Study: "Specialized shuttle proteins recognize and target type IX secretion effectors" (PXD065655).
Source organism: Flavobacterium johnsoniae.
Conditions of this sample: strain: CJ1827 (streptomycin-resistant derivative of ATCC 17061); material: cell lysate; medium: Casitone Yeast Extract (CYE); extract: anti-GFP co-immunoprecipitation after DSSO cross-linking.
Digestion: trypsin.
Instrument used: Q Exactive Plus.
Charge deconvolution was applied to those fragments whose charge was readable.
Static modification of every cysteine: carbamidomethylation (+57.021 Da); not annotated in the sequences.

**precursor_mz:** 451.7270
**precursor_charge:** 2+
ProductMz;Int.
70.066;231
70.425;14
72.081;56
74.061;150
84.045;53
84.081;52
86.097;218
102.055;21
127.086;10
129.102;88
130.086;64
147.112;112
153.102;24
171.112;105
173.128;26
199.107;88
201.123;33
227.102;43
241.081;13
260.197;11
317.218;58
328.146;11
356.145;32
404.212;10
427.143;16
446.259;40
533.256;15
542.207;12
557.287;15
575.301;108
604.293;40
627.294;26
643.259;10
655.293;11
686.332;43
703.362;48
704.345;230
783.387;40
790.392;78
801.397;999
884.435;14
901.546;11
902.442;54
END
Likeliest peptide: TPEEEGLK
Posterior probability: 99%
Mods: none | Molecular formula: C38H63N9O16 | Calculated mass: 901.4393 Da | Error: +0.2 ppm | Intensity explained: 87% | Bond coverage: 7 of 7 | Observed mass: 901.439 Da
Peak labels: 147.112 (y1 +K), 260.197 (y2 +L), 317.218 (y3 +G), 446.259 (y4 +E), 575.301 (y5 +E), 704.345 (y6 +E), 801.397 (y7 +P), 199.107 (b2 +TP), 328.146 (b3 +E), 643.259 (b6 +EEG), 129.102 (y1-H2O), 130.086 (y1-NH3), 557.287 (y5-H2O), 686.332 (y6-H2O), 783.387 (y7-H2O), 74.061 (a1), 171.112 (a2), 902.442 (precursor), 227.102 (internal-PE), 356.145 (internal-PEE), 542.207 (internal-PEEEG), 655.293 (internal-PEEEGL), 70.066 (P immonium), 84.045 (E-H2O immonium), 84.081 (K-NH3 immonium), 86.097 (L/I immonium), 102.055 (E immonium)